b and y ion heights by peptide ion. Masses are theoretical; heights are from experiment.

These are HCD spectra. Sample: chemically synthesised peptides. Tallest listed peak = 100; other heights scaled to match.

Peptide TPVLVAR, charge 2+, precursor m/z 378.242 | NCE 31
(175.1190, 30) (y1)
(199.1077, 26) (b2)
(246.1561, 11) (y2)
(298.1761, 13) (b3)
(327.7185, 98) (y6^2)
(345.2245, 42) (y3)
(411.2602, 4) (b4)
(458.3085, 100) (y4)
(510.3286, 1) (b5)
(557.3770, 79) (y5)
(654.4297, 21) (y6)

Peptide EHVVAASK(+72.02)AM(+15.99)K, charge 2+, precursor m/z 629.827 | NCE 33
(267.1088, 100) (b2)
(294.1482, 14) (y2)
(365.1853, 14) (y3)
(366.1772, 67) (b3)
(447.2417, 13) (y8^2)
(536.2827, 9) (b5)
(565.3014, 10) (y4)
(565.3054, 10) (y10^2)
(723.3705, 20) (y6)
(794.4077, 36) (y7)
(893.4761, 43) (y8)
(992.5445, 35) (y9)

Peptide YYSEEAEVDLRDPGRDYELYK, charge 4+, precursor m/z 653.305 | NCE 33
(147.1128, 28) (y1)
(310.1761, 17) (y2)
(327.1339, 12) (b2)
(508.9317, 4) (y12^3)
(570.7878, 100) (y9^2)
(690.0043, 4) (y17^3)
(733.0184, 5) (y18^3)
(762.0291, 28) (y19^3)
(762.8939, 12) (y12^2)
(820.4073, 2) (y13^2)
(869.9416, 3) (y14^2)
(934.4629, 4) (y15^2)
(948.4240, 3) (b16^2)
(969.9814, 12) (y16^2)
(1034.5027, 16) (y17^2)
(1140.5684, 16) (y9)
(1142.5400, 3) (y19^2)

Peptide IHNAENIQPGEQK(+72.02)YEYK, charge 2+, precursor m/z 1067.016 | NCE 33
(147.1128, 13) (y1)
(251.1503, 100) (b2)
(310.1761, 22) (y2)
(365.1932, 43) (b3)
(436.2303, 19) (b4)
(565.2729, 17) (b5)
(602.2820, 12) (y4)
(602.2913, 12) (b11^2)
(679.3158, 31) (b6)
(792.3999, 34) (b7)
(802.3981, 13) (y5)
(920.4584, 22) (b8)
(1213.5735, 81) (y9)

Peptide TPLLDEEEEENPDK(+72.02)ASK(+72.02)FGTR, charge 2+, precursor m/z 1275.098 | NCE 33
(175.1190, 34) (y1)
(199.1077, 29) (b2)
(312.1918, 71) (b3)
(333.1881, 20) (y3)
(480.2565, 37) (y4)
(540.3028, 17) (b5)
(767.4046, 35) (y6)
(798.3880, 20) (b7)
(838.4418, 33) (y7)
(927.4305, 21) (b8)
(1038.5579, 58) (y8)
(1250.6376, 100) (y10)
(1364.6804, 70) (y11)

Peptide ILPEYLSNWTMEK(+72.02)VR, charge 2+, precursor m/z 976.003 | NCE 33
(175.1190, 14) (y1)
(227.1754, 7) (b2)
(274.1874, 5) (y2)
(324.2282, 1) (b3)
(474.3035, 11) (y3)
(603.3461, 9) (y4)
(616.3341, 4) (b5)
(729.4182, 1) (b6)
(734.3865, 15) (y5)
(835.4342, 45) (y6)
(862.9193, 5) (y13^2)
(1021.5135, 38) (y7)
(1135.5564, 35) (y8)
(1222.5885, 100) (y9)
(1335.6726, 43) (y10)
(1498.7358, 31) (y11)
(1627.7784, 9) (y12)
(1724.8312, 21) (y13)

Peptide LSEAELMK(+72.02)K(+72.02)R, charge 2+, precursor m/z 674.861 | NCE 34
(175.1190, 57) (y1)
(201.1234, 31) (b2)
(330.1660, 12) (b3)
(375.2350, 24) (y2)
(401.2031, 8) (b4)
(410.2415, 5) (y5^2)
(530.2457, 10) (b5)
(575.3511, 53) (y3)
(706.3916, 100) (y4)
(819.4757, 94) (y5)
(948.5182, 81) (y6)
(1019.5554, 82) (y7)
(1148.5980, 36) (y8)
(1235.6300, 38) (y9)

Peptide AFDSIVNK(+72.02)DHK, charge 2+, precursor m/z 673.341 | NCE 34
(147.1128, 34) (y1)
(219.1128, 46) (b2)
(284.1717, 39) (y2)
(334.1397, 26) (b3)
(399.1987, 16) (y3)
(406.7167, 5) (y6^2)
(421.1718, 23) (b4)
(463.2587, 5) (y7^2)
(506.7747, 8) (y8^2)
(534.2559, 4) (b5)
(564.2882, 12) (y9^2)
(599.3148, 18) (y4)
(637.8224, 7) (y10^2)
(713.3577, 55) (y5)
(812.4261, 100) (y6)
(925.5101, 22) (y7)
(1012.5422, 35) (y8)
(1127.5691, 56) (y9)

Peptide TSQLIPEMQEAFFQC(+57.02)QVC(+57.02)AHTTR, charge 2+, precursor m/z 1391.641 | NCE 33
(175.1190, 16) (y1)
(317.1456, 81) (b3)
(377.2143, 16) (y3)
(430.2296, 100) (b4)
(514.2732, 11) (y4)
(585.3104, 18) (y5)
(745.3410, 17) (y6)
(1132.4987, 12) (y9)
(1407.6256, 18) (y11)

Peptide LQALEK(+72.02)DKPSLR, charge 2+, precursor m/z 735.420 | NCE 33
(175.1190, 14) (y1)
(242.1499, 65) (b2)
(288.2030, 2) (y2)
(313.1870, 63) (b3)
(375.2350, 4) (y3)
(426.2711, 6) (b4)
(458.2665, 8) (y7^2)
(472.2878, 59) (y4)
(522.7878, 9) (y8^2)
(555.3137, 4) (b5)
(579.3299, 16) (y9^2)
(600.3828, 67) (y5)
(614.8484, 38) (y10^2)
(678.8777, 12) (y11^2)
(715.4097, 33) (y6)
(755.4298, 2) (b6)
(870.4567, 5) (b7)
(915.5258, 47) (y7)
(998.5517, 1) (b8)
(1044.5684, 72) (y8)
(1095.6045, 1) (b9)
(1157.6525, 45) (y9)
(1228.6896, 100) (y10)
(1295.7206, 1) (b11)
(1356.7482, 2) (y11)

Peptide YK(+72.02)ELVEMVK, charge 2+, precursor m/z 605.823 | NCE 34
(147.1128, 100) (y1)
(246.1812, 25) (y2)
(364.1867, 61) (b2)
(377.2217, 30) (y3)
(493.2293, 29) (b3)
(506.2643, 30) (y4)
(524.2914, 15) (y8^2)
(605.3327, 37) (y5)
(606.3134, 32) (b4)
(705.3818, 10) (b5)
(718.4167, 49) (y6)
(847.4594, 90) (y7)
(1047.5754, 35) (y8)

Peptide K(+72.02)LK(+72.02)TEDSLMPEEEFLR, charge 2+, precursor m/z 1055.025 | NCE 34
(175.1190, 30) (y1)
(288.2030, 8) (y2)
(314.2074, 28) (b2)
(435.2714, 12) (y3)
(514.3235, 48) (b3)
(564.3140, 15) (y4)
(615.3712, 3) (b4)
(693.3566, 16) (y5)
(919.4520, 100) (y7)
(1050.4924, 38) (y8)
(1163.5765, 14) (y9)
(1250.6085, 40) (y10)
(1365.6355, 27) (y11)
(1494.6781, 19) (y12)
(1595.7257, 39) (y13)
(1795.8418, 17) (y14)